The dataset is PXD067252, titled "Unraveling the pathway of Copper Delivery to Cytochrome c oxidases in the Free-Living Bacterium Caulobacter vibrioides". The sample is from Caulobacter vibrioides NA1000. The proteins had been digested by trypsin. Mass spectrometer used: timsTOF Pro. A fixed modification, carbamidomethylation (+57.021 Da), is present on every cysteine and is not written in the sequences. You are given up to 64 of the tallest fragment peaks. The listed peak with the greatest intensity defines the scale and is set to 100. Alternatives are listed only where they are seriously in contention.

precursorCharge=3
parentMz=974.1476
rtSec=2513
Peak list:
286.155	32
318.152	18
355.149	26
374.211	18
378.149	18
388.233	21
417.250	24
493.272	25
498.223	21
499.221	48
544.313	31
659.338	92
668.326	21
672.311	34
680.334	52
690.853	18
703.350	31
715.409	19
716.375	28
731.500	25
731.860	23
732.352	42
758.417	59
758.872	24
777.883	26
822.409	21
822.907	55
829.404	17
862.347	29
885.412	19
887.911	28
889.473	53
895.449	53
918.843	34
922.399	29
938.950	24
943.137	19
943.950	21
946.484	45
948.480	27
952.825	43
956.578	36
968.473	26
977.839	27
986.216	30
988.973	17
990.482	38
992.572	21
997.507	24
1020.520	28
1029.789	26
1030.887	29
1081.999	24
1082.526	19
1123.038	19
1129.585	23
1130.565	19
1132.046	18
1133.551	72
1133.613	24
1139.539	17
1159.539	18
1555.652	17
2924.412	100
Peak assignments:
374.211  y(3)
544.313  y(5)
659.338  y(6)
758.417  y(7)
889.473  y(8)
946.484  y(9)
731.860  y(14)^2
493.272  b(5)
948.480  b(10)
1133.551  b(12)
286.155  y(2)-NH3
968.473  precursor-NH3^3
Top candidate: LPGPQPAAESANPEVQGM[+15.9949]IAGMVDGLAQR
Reliability: 0.90
Close rivals: none
Molecular formula: C123H202N36O42S2
Mass error: -0.3 ppm
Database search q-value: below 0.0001